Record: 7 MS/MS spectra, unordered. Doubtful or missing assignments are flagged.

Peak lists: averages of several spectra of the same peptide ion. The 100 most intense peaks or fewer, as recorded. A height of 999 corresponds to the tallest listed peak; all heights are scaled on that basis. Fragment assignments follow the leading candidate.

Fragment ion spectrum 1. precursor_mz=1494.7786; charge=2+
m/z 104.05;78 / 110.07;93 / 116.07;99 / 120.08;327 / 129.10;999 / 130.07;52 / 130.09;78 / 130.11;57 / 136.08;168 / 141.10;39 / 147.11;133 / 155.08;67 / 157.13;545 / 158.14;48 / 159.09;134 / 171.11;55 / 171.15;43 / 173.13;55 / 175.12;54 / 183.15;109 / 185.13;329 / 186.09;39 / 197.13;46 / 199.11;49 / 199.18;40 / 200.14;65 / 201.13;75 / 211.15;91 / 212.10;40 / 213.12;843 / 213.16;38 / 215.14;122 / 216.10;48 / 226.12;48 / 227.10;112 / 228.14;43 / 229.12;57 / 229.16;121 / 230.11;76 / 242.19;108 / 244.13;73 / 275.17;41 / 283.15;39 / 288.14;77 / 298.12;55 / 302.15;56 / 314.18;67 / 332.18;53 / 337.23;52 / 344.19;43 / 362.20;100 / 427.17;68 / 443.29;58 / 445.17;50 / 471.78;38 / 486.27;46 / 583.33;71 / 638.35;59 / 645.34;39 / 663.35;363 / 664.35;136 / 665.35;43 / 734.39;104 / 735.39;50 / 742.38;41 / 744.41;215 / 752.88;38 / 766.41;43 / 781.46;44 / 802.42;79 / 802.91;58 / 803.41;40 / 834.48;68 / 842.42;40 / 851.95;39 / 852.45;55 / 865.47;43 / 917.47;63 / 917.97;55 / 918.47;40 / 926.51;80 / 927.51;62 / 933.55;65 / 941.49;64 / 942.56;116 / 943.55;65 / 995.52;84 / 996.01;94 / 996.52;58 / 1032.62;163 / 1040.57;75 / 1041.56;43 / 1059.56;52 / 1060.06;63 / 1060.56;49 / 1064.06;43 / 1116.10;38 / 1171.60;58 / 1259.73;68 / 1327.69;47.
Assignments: y1 +K (147.11) | y2 +Q (275.17) | y3 +S (362.20) | y6 +PGF (663.35) | y7 +A (734.39) | y13(2+) (752.88) | y14(2+) +V (802.42) | y15(2+) +V (851.95) | b2 +AL (185.13) | b3 +E (314.18) | b6 +WEI (742.38) | y1-H2O (129.10) | y1-NH3 (130.09) | y6-H2O (645.34) | b16-NH3(2+) (941.49) | a2 (157.13) | internal APG (226.12) | internal PGF (302.15) | internal EWE-H2O (427.17) | internal EWE (445.17) | immonium M (104.05) | immonium F (120.08) | immonium W (159.09) | y1-H2O+i (130.11) | a2+i (158.14) | y6+i (664.35) | y6+2i (665.35) | y7+i (735.39) | y15(2+)+i (852.45)
Candidate: ALEWEILKGVM(+15.99)VVEERENIAPGFSQK, probability 0.80; else ALEW(+15.99)EILKGVMVVEERENIAPGFSQK, probability 0.20

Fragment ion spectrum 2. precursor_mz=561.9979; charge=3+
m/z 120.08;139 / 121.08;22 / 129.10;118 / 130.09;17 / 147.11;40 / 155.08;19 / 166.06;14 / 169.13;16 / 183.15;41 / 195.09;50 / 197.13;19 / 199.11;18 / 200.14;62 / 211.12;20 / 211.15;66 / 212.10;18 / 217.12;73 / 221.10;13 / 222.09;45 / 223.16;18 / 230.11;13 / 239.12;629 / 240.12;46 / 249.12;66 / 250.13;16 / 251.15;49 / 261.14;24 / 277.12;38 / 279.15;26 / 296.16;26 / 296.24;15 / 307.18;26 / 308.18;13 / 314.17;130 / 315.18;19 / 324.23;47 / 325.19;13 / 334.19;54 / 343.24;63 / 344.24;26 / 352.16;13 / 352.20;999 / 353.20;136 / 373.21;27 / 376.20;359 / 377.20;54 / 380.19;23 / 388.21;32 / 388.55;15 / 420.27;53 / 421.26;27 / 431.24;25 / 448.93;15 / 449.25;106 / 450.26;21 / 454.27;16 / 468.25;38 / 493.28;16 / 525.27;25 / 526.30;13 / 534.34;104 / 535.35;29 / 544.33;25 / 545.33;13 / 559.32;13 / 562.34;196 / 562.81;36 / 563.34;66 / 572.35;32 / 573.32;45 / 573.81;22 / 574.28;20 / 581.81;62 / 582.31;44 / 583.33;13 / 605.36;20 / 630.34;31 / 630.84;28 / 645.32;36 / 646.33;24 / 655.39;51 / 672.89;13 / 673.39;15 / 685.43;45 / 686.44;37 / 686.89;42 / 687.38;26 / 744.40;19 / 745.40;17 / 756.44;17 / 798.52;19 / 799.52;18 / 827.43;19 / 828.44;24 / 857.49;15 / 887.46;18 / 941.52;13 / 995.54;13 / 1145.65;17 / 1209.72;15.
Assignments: y1 +K (147.11) | y3 +PV (343.24) | y5 +TQ (572.35) | y6 +L (685.43) | y7 +L (798.52) | b2 +FE (277.12) | b5 +AKP (573.32) | y1-H2O (129.10) | y1-NH3 (130.09) | y4-NH3 (454.27) | b4-NH3(2+) (230.11) | b6-NH3(2+) (314.17) | a2 (249.12) | immonium F (120.08) | immonium F+i (121.08) | a2+i (250.13) | y3+i (344.24) | y6+i (686.44) | y7+i (799.52)
Candidate: FEAKPANKLLTQPVK, probability 0.90

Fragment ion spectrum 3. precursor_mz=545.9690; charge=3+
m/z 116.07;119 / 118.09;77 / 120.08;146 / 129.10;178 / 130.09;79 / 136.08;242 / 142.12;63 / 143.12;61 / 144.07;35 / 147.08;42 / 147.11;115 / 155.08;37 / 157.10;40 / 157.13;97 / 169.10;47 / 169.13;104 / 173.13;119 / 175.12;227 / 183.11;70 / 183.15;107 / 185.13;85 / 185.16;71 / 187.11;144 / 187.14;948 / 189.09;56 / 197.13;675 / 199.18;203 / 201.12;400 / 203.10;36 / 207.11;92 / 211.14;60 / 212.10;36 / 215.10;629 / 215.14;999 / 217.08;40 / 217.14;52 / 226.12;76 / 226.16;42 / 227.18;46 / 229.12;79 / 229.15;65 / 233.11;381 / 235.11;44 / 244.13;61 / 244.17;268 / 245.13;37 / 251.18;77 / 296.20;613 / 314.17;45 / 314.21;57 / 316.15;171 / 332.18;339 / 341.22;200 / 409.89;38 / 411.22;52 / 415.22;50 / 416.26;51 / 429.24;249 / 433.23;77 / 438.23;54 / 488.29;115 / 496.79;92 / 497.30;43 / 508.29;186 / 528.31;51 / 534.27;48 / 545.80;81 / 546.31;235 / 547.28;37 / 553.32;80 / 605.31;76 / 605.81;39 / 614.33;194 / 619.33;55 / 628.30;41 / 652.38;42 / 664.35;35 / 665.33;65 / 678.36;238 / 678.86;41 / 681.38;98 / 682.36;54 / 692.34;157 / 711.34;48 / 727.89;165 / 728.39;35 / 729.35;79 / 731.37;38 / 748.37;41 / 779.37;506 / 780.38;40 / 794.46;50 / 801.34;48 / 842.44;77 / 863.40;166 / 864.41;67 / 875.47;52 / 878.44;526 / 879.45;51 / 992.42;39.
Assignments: y1 +R (175.12) | y3 +LQ (416.26) | y4 +H (553.32) | y5 +Q (681.38) | y6 +L (794.46) | b6 (628.30) | b7 +T (729.35) | b8 +L (842.44) | y5-NH3 (664.35) | b7-H2O (711.34)
Candidate: LRDDGATLLQHLQR, probability 0.90

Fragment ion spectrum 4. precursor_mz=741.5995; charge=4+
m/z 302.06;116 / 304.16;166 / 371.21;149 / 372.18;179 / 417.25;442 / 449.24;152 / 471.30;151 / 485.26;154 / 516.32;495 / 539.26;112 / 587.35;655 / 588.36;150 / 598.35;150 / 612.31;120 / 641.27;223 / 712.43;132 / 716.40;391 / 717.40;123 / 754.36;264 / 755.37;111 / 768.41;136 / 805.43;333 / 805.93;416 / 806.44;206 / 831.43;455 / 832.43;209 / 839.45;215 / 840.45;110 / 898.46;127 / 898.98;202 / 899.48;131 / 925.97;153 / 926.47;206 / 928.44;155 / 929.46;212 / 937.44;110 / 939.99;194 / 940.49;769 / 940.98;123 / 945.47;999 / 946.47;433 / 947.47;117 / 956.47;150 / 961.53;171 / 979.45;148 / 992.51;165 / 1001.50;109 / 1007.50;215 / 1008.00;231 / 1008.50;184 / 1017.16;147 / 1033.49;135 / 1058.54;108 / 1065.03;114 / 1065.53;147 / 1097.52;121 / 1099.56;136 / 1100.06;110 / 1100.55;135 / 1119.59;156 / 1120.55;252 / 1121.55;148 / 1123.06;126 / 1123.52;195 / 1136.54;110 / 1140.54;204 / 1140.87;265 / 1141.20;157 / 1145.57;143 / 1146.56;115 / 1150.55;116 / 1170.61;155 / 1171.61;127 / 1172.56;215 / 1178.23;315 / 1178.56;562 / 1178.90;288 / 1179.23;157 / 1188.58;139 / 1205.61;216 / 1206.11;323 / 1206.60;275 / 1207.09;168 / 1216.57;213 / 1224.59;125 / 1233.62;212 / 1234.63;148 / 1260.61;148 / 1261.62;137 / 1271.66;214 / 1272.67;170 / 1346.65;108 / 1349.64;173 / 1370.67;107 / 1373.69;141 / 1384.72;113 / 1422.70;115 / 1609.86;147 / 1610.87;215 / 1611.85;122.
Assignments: y2 +ER (304.16) | y3 +I (417.25) | y4 +V (516.32) | y5 +A (587.35) | y6 +E (716.40) | y7 +D (831.43) | y8 +N (945.47) | y9 +I (1058.54) | y10 +S (1145.57) | y11 +D (1260.61) | y12 +L (1373.69) | b11 (1216.57) | y8-NH3 (928.44) | b7-NH3 (754.36) | a11 (1188.58) | y5+i (588.36) | y6+i (717.40) | b7-NH3+i (755.37) | y7+i (832.43) | y8+i (946.47) | y8+2i (947.47) | y10+i (1146.56) | y11+i (1261.62)
Candidate: EAEAKELAGWMC(+57.02)DVLDSINDEAVIER, probability 0.90

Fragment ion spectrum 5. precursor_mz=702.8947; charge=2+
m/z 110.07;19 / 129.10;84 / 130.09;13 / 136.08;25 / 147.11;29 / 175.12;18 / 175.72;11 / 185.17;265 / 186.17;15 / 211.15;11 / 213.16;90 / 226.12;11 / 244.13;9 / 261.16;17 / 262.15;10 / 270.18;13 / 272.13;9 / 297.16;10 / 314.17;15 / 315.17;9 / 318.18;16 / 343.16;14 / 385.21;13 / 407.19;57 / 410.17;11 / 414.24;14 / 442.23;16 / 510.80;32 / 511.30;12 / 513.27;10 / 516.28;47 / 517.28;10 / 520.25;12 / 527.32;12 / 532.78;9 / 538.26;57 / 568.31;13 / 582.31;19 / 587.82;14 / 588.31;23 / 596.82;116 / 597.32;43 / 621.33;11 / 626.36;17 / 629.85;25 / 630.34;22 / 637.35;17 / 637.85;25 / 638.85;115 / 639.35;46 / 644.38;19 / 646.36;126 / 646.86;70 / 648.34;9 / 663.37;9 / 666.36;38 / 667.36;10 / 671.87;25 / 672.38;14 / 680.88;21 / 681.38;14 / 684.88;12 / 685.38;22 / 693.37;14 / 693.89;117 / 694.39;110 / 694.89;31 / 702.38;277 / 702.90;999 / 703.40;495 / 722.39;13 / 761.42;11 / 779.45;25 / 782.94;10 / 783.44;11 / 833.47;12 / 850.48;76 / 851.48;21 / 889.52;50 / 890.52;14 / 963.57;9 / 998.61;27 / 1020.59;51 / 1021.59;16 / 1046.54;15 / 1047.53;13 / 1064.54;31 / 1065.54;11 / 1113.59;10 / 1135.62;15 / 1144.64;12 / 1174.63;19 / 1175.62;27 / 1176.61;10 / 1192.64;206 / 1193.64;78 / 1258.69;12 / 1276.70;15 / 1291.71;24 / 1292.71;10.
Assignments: y1 +K (147.11) | y2 +N (261.16) | y3 +G (318.18) | y5 +PT (516.28) | y6 +K (644.38) | y10 (998.61) | y11 +D(+21.98) (1135.62) | y11(2+) (568.31) | y12 +G (1192.64) | y12(2+) (596.82) | y13 +V (1291.71) | y13(2+) (646.36) | b2 +IV (213.16) | b3 +G (270.18) | b4 +D(+21.98) (407.19) | b8 (761.42) | b9 +K (889.52) | b12 +PTG (1144.64) | b13 +N (1258.69) | b13(2+) (629.85) | y1-H2O (129.10) | y1-NH3 (130.09) | y2-NH3 (244.13) | y12-H2O (1174.63) | y12-NH3 (1175.62) | y12-H2O(2+) (587.82) | y12-NH3(2+) (588.31) | y13-H2O(2+) (637.35) | y13-NH3(2+) (637.85) | b13-NH3(2+) (621.33) | a2 (185.17) | parent-H2O(2+) (693.89) | parent(2+) (702.90) | a2+i (186.17) | y5+i (517.28) | y12(2+)+i (597.32) | b13(2+)+i (630.34) | y13(2+)+i (646.86) | parent-H2O(2+)+i (694.39) | parent-H2O(2+)+2i (694.89) | parent(2+)+i (703.40) | b9+i (890.52) | y12-NH3+i (1176.61) | y12+i (1193.64) | y13+i (1292.71)
Candidate: IVGDGIAIKPTGNK with a sodium ion in place of a proton (+21.982 Da) (unlocalised), probability 0.99

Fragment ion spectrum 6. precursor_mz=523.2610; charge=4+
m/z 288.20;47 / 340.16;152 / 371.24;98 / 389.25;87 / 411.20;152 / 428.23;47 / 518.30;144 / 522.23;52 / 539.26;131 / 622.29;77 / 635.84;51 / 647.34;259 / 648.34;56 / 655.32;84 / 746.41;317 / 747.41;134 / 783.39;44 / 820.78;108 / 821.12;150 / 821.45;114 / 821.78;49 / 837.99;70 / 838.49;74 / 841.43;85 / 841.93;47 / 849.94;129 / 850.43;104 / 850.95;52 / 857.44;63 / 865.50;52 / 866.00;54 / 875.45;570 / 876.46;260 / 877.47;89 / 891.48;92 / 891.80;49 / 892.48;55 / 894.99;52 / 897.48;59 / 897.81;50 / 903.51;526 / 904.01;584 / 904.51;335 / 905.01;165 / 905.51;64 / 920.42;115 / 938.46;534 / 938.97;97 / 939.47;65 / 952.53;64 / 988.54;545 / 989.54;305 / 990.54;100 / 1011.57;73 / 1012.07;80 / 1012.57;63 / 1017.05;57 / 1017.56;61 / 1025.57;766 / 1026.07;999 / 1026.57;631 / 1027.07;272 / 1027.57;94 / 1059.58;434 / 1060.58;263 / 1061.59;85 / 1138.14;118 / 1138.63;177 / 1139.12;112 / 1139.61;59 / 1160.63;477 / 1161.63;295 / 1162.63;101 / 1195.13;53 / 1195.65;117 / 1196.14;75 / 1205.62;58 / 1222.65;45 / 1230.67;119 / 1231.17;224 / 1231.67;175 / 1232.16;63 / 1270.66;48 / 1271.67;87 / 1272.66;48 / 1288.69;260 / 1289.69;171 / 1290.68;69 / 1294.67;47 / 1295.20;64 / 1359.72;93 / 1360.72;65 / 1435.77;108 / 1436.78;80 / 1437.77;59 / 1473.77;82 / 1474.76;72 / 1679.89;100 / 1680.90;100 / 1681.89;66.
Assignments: y2 +IR (288.20) | y3 +T (389.25) | y4 +E (518.30) | y5 +E (647.34) | y6 +V (746.41) | y7 +E (875.45) | y8 +I (988.54) | y9 +A (1059.58) | y10 +T (1160.63) | y11 +Q (1288.69) | y12 +A (1359.72) | y13 +N (1473.77) | y15(2+) +PQ (849.94) | y3-H2O (371.24) | y7-H2O (857.44) | y11-NH3 (1271.67) | y11-H2O(2+) (635.84) | y15-NH3(2+) (841.43) | internal PQN (340.16) | internal PQNA (411.20) | internal PQNAQ (539.26) | internal PFPQNA (655.32) | y5+i (648.34) | y6+i (747.41) | y15-NH3(2+)+i (841.93) | y15(2+)+i (850.43) | y15(2+)+2i (850.95) | y7+i (876.46) | y7+2i (877.47) | y8+i (989.54) | y8+2i (990.54) | y9+i (1060.58) | y9+2i (1061.59) | y10+i (1161.63) | y10+2i (1162.63) | y11-NH3+i (1272.66) | y11+i (1289.69) | y11+2i (1290.68) | y12+i (1360.72) | y13+i (1474.76)
Candidate: M(+15.99)PFPQNAQTAIEVEETIR, probability 0.95

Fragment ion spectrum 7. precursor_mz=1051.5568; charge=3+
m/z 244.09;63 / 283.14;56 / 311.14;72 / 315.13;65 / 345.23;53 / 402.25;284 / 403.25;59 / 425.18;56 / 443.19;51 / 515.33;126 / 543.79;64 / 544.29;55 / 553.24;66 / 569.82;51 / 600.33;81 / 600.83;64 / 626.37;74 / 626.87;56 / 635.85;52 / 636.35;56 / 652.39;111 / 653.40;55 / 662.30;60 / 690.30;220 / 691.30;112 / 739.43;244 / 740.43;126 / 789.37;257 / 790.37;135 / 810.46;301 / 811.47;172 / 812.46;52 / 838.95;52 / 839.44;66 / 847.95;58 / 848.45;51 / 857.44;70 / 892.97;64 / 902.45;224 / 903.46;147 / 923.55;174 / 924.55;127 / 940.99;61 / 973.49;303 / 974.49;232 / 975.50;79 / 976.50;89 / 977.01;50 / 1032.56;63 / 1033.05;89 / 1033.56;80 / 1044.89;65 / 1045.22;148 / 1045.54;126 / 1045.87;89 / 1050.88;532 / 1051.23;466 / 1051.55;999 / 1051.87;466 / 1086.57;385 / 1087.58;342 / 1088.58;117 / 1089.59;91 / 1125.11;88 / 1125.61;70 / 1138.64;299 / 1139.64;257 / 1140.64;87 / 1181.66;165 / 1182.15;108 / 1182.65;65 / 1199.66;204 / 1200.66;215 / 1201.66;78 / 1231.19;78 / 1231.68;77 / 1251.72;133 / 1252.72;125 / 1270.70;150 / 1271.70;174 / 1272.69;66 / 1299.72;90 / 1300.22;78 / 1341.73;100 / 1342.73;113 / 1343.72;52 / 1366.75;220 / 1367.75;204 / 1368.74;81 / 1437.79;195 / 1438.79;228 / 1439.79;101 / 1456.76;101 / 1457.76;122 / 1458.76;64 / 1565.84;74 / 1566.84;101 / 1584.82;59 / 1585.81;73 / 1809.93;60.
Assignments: y3 +GLR (345.23) | y4 +G (402.25) | y5 +I (515.33) | y6 +H (652.39) | y7 +S (739.43) | y8 +A (810.46) | y9 +L (923.55) | y11 +SQ (1138.64) | y11(2+) (569.82) | y12 +L (1251.72) | y12(2+) (626.37) | y13 +D (1366.75) | y14 +A (1437.79) | y15 +Q (1565.84) | y20(2+) (1032.56) | b9 (976.50) | y16-NH3(2+) (838.95) | parent(3+) (1051.55) | internal ADQ (315.13) | internal ADQQ (443.19) | y4+i (403.25) | y12(2+)+i (626.87) | y6+i (653.40) | y7+i (740.43) | y8+i (811.47) | y8+2i (812.46) | y16-NH3(2+)+i (839.44) | y9+i (924.55) | y20(2+)+i (1033.05) | y20(2+)+2i (1033.56) | y11+i (1139.64) | y11+2i (1140.64) | y12+i (1252.72) | y13+i (1367.75) | y13+2i (1368.74) | y14+i (1438.79) | y14+2i (1439.79) | y15+i (1566.84)
Candidate: (+43.01)-NGVNQHVLAILAADQQADLSQLASHIGGLR, probability 0.99

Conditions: Sample organism: Escherichia coli. Fragmentation method: HCD.